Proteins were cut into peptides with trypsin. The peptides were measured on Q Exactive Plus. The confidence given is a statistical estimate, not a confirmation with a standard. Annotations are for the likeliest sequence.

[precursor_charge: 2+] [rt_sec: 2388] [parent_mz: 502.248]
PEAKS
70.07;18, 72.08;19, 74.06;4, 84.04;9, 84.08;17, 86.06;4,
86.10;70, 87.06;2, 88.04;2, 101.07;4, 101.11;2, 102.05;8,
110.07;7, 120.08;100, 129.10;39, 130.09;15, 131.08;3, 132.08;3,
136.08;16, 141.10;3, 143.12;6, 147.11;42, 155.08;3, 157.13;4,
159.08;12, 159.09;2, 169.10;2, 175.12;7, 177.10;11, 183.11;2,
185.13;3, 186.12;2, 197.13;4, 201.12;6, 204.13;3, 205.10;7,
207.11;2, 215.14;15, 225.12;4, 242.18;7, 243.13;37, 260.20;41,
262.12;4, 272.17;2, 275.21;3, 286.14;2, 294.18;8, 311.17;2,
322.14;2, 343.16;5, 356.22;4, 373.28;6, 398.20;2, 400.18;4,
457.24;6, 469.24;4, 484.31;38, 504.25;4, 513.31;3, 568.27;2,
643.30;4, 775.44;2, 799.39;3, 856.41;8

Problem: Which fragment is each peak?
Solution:
y1 147.11
y2 294.18
y3 457.24
y4 643.30
y6 799.39
y7 856.41
b2 205.10
b3 262.12
y1-H2O 129.10
y1-NH3 130.09
a2 177.10
int GVE(cam) 343.16
int GGVE(cam) 400.18
immonium V 72.08
immonium K-NH3 84.08
immonium K 101.11
immonium F 120.08
immonium Y 136.08

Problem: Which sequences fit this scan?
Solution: FGGVE(cam)YFK [probable, 85%]

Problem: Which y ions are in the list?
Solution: y1, y2, y3, y4, y6 and y7.

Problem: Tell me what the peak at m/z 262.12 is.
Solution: m/z: 262.12 | Ion: b3 | Description: the first 3 residues (FGG), charge 1+